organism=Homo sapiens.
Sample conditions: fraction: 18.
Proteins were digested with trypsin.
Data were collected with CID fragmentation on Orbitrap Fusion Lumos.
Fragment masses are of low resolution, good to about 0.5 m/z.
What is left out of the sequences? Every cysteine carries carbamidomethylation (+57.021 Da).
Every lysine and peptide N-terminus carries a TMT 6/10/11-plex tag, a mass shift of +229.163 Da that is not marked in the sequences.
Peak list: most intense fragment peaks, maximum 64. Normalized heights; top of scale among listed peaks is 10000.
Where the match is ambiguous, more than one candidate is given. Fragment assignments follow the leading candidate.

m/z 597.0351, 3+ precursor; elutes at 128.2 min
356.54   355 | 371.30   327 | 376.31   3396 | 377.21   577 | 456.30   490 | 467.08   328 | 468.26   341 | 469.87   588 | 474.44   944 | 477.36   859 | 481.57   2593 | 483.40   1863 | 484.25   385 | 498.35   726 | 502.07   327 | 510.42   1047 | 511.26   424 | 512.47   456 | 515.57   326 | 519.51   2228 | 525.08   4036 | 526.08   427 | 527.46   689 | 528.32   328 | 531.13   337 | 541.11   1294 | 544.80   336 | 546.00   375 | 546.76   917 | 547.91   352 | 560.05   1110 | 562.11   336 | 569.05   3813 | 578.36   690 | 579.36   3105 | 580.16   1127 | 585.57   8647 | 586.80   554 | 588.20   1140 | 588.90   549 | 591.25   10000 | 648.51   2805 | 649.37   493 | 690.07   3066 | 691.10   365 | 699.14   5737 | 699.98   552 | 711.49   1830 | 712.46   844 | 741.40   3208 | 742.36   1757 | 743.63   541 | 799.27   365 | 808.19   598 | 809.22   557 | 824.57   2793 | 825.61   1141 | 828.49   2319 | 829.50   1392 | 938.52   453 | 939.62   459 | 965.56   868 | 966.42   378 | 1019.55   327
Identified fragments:
m/z 741.40: y6
m/z 828.49: y7
m/z 965.56: y8
m/z 483.40: y8 2+
m/z 456.30: b2
m/z 527.46: b3
m/z 711.49: b5
m/z 824.57: b6
m/z 481.57: b7 2+
m/z 525.08: b8 2+
m/z 743.63: b12 2+
m/z 808.19: b13 2+
m/z 498.35: y4-H2O
m/z 474.44: y8-H2O 2+
m/z 591.25: prec-H2O 3+
m/z 528.32: b3 13C
m/z 712.46: b5 13C
m/z 742.36: y6 13C
m/z 825.61: b6 13C
m/z 829.50: y7 13C
m/z 966.42: y8 13C
Possible identities:
  LLAALLHSPQLVER | near certain
PTMs: only the fixed ones
Molecular formula: C79[13C]4H142N21[15N]O21
Monoisotopic mass: 1788.0824 Da
Precursor error: +0.6 ppm
Intensity explained: 43%
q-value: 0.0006
Observed mass: 1788.083 Da
Stretches of unproven order: L1-L2, A4-L5, P9-V12